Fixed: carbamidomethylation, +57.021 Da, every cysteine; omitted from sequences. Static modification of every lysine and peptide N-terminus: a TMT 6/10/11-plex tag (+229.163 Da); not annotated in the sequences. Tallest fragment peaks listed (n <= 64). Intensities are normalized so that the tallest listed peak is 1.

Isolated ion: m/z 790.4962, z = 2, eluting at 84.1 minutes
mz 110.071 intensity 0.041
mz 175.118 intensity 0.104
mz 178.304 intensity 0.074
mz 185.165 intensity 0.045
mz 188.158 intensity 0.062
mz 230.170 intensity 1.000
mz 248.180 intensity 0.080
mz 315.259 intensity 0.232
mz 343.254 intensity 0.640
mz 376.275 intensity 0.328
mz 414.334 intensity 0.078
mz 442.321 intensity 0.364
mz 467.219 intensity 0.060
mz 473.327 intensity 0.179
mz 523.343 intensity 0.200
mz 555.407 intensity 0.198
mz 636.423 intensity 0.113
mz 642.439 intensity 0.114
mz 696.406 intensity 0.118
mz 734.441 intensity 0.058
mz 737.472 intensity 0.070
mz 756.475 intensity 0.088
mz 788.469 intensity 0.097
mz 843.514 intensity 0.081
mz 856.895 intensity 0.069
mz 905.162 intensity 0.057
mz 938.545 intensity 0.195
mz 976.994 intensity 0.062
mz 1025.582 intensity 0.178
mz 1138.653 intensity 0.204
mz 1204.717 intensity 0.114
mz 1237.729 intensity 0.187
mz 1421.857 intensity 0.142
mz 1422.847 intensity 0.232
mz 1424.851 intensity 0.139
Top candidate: IVLSGGSTLFK (99%)
Mods: only the fixed ones | Elemental formula: C68[13C]8H128N14[15N]2O19 | Calculated monoisotopic mass: 1578.9751 Da | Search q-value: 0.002 | Precursor neutral mass: 1578.978 Da | Specificity: one end was not made by the enzyme | Order not fixed by the main ion series: none
Marked peaks: 230.170 cleaved tag, 315.259 a1, 343.254 b1, 376.275 y1, 414.334 a2, 442.321 b2, 523.343 y2, 555.407 b3, 636.423 y3, 642.439 b4, 737.472 y4, 756.475 b6, 843.514 b7, 938.545 y7, 1025.582 y8, 1138.653 y9, 1204.717 b10, 1237.729 y10

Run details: Species listed for the study: Homo sapiens and Mus musculus. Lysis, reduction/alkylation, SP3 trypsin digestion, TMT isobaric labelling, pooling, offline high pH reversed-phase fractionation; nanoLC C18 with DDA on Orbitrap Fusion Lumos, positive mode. Recorded for this sample: method: TMT isobaric labelling, high pH reversed-phase fractionation, nanoLC-MS/MS DDA; fraction: fraction 7. The enzyme used for digestion was trypsin. Ions fragmented via HCD.